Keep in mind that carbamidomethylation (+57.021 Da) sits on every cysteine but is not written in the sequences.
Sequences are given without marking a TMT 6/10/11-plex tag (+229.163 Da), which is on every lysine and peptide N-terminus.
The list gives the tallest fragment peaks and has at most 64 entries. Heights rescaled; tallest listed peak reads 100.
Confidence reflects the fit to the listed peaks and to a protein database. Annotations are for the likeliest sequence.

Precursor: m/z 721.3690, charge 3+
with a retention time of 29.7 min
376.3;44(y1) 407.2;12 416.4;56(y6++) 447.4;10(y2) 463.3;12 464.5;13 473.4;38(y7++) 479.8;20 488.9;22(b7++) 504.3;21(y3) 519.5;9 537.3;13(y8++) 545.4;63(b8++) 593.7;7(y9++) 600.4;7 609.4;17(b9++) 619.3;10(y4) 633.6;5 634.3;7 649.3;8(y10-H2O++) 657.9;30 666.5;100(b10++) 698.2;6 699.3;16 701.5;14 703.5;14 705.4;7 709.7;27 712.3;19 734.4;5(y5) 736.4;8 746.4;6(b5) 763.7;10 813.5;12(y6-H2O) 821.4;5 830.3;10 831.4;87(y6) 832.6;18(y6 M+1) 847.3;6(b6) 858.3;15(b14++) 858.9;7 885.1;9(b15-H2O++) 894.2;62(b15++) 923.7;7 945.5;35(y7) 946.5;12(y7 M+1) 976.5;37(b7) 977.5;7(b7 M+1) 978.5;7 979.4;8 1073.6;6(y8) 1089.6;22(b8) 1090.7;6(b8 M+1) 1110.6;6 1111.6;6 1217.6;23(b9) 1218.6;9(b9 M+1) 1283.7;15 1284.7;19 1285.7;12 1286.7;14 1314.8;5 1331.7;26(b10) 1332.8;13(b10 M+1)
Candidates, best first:
#1 TASQETELQNPDDGAK - very strong
Mods: only the fixed ones
Molecular formula: C84[13C]8H150N22[15N]2O35
Mass error: -2.4 ppm
Taxon: Mus musculus
Stretches of unproven order: T1-E5

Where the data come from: Sample organism: Mus musculus. Recorded for this sample: strain: embryonic stem cells; material: cells; extract: CAPTURE2.0 biotin pull-down (biotinylated dCas9 with MIR-targeting sgRNAs). Protease: trypsin. Instrument and fragmentation method: Orbitrap Eclipse, CID. The fragment scans are low resolution (about ±0.5 m/z).